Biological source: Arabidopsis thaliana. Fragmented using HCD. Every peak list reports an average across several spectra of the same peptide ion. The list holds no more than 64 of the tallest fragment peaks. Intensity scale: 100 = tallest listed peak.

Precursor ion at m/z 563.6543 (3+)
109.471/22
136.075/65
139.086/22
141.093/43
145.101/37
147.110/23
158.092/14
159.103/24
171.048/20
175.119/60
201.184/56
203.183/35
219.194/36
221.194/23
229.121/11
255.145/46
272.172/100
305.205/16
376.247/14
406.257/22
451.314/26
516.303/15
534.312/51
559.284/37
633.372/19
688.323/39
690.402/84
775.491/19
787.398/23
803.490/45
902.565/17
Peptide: (itraq8)-TQVGLVVESAEPR [confident]
PTMs: an iTRAQ 8-plex tag on the N-terminus | Molecular formula: C66[13C]7H125N20[15N]O24 | Explained intensity: 57% | Cleavages seen: 10 of 12 | Stretches of unproven order: S9-E11
Matched peaks: 158.092 (y(1)-NH3) | 175.119 (y(1)) | 229.121 (int. VE) | 255.145 (y(2)-NH3) | 272.172 (y(2)) | 406.257 (b(1)) | 516.303 (b(2)-H2O) | 534.312 (b(2)) | 559.284 (y(5)) | 633.372 (b(3)) | 688.323 (y(6)) | 690.402 (b(4)) | 775.491 (a(5)) | 787.398 (y(7)) | 803.490 (b(5)) | 902.565 (b(6))